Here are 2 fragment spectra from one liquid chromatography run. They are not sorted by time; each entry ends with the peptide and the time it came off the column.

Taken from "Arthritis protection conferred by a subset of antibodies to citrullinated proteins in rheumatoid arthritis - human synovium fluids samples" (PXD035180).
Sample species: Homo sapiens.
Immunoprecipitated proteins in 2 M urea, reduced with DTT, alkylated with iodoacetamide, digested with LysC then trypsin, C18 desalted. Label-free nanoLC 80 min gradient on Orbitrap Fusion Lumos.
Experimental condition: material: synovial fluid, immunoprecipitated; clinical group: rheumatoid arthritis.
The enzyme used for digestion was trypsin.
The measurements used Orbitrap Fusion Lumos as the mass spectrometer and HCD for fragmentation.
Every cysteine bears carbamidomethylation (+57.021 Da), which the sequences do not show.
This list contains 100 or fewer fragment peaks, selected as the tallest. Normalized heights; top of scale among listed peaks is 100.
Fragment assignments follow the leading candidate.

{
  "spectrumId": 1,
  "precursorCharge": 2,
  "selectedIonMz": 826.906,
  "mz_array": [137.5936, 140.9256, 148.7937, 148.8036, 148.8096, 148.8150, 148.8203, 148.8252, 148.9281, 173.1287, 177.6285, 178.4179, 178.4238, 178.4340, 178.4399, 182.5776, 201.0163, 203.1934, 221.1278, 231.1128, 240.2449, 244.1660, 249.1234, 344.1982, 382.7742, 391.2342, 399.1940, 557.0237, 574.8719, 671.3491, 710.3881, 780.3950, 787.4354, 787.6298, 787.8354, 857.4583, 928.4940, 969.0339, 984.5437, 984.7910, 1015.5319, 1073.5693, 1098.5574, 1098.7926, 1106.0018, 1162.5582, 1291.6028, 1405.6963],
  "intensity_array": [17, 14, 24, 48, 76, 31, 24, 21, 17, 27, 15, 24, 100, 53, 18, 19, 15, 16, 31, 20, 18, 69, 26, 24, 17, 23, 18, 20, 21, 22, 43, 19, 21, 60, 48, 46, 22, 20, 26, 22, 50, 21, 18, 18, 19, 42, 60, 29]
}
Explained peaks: [(244.1660, "y2"), (391.2342, "y3"), (710.3881, "y6"), (857.4583, "y7"), (928.4940, "y8"), (1015.5319, "y9"), (1162.5582, "y10"), (1291.6028, "y11"), (249.1234, "b2"), (1098.5574, "y10-CH4SO"), (231.1128, "b2-H2O"), (344.1982, "b3-H2O"), (221.1278, "a2")]
Match: FTIEM[+15.9949]SAFGYVFPK
Match confidence: very strong, 99%
Elution time: 86.0 minutes

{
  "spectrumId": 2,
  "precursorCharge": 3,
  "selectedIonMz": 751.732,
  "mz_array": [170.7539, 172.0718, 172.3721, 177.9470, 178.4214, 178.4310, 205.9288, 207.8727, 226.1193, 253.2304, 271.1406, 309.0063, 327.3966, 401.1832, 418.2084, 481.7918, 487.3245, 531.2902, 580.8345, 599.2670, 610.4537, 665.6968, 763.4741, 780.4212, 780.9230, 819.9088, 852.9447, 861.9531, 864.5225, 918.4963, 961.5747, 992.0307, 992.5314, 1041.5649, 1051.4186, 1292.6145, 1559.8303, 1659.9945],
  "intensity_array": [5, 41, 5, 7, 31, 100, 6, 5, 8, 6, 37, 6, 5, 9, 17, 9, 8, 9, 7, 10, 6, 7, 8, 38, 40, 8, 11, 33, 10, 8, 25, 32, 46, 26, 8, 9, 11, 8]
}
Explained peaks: [(487.3245, "y4"), (763.4741, "y6"), (864.5225, "y7"), (961.5747, "y8"), (1559.8303, "y13"), (780.4212, "y13++"), (861.9531, "y14++"), (918.4963, "y15++"), (992.0307, "y16++"), (1041.5649, "y17++"), (172.0718, "b1"), (271.1406, "b2"), (418.2084, "b3"), (531.2902, "b4"), (1292.6145, "b10"), (852.9447, "y14-H2O++"), (401.1832, "b3-NH3"), (599.2670, "int. PEKDE"), (780.9230, "y13++ M+1"), (992.5314, "y16++ M+1")]
Match: [+43.0058]-QVFLYPEKDEPTYILNIK
Match confidence: strong, 90%
Elution time: 91.1 minutes